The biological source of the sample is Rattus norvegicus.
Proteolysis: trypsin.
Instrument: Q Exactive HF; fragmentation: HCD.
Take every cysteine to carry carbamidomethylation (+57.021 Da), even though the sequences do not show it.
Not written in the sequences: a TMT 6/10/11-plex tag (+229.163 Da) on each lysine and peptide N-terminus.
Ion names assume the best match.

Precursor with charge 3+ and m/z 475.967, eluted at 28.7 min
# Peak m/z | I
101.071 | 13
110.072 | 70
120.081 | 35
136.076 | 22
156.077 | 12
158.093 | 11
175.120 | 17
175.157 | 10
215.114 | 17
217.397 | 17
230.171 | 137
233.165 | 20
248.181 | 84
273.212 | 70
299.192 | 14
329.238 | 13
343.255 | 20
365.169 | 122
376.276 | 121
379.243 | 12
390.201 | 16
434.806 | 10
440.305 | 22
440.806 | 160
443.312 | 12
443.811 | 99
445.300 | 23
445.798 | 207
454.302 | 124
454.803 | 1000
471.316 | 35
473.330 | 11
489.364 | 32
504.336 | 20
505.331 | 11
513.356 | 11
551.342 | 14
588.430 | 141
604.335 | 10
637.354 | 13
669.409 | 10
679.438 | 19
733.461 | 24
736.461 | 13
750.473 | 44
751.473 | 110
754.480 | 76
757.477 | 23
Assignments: 376.276: y1; 504.336: y2; 757.477: y5; 379.243: y5(2+); 343.255: b1; 471.316: b2; 669.409: b4; 551.342: b3-NH3; 101.071: Q immonium; 230.171: cleaved tag
Match: LQPTPGVQK (fairly high)
Theoretical neutral mass: 1424.8757 Da
Bond coverage: 5 of 8
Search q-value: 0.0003
Organism: Rattus norvegicus